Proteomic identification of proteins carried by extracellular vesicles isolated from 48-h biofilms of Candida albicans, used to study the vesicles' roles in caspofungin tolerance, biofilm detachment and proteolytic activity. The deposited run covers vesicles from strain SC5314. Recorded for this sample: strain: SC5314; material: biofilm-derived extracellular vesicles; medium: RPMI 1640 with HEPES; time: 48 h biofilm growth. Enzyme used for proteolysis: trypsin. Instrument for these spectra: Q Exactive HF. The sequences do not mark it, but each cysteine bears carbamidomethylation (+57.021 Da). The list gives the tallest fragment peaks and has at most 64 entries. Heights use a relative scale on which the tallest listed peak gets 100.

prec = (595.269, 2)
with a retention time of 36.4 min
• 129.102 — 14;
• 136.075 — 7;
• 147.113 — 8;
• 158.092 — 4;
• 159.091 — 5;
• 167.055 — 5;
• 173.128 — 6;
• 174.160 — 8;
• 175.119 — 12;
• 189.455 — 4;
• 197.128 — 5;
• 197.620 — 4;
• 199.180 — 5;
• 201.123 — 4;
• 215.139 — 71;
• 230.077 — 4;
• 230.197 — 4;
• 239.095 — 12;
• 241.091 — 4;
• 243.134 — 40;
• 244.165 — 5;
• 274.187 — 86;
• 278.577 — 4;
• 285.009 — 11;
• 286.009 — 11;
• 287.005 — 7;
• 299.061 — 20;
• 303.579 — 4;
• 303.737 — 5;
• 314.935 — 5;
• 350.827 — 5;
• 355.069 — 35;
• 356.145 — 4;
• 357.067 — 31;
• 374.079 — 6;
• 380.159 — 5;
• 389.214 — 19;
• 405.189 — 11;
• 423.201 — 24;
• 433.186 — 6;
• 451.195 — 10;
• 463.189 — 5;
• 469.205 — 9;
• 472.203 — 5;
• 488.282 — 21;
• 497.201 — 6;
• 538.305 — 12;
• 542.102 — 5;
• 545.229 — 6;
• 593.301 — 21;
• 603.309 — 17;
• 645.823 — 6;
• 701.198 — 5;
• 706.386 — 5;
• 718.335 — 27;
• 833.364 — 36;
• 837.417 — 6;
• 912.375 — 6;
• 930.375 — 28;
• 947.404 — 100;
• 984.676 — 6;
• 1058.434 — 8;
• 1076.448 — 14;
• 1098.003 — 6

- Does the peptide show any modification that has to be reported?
  None.

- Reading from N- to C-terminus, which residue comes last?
  Arginine, symbol R.

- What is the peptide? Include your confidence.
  {"LENDDDVDVR": "very strong"}

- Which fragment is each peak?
  175.119 y1, 274.187 y2, 389.214 y3, 488.282 y4, 603.309 y5, 718.335 y6, 833.364 y7, 947.404 y8, 1076.448 y9, 243.134 b2, 472.203 b4, 158.092 y1-NH3, 930.375 y8-NH3, 1058.434 y9-H2O, 215.139 a2, 230.077 internal-ND

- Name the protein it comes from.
  Protein phosphatase 2A structural subunit (TPD3, Q5ADN1), residues 619 to 628.

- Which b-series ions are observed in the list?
  b2 and b4.

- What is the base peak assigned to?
  Identity of m/z 947.404: y8 - the last 8 residues (NDDDVDVR), charge 1+.